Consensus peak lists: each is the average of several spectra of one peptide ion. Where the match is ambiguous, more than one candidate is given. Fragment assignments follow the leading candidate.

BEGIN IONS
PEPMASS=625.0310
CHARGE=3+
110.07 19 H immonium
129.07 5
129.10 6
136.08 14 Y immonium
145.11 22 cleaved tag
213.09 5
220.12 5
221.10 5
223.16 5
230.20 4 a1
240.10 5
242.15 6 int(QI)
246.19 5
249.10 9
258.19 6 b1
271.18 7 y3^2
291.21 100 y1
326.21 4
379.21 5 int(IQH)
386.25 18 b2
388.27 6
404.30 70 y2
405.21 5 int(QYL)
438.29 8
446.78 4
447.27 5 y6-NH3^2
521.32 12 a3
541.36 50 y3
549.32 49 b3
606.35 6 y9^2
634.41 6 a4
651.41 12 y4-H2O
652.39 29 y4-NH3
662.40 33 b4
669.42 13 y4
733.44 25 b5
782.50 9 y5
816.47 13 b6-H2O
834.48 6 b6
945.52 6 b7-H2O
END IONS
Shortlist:
  (+144.10)-IQYLATEQIQHIK(+144.10) - firm
Chemical formula: C80[13C]6H141N21[15N]2O23; Calculated mass: 1872.0713 Da; Intensity explained: 88%; Bond coverage: 11 of 12

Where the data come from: Source species: Plasmodium falciparum. Precursor fragmentation: HCD.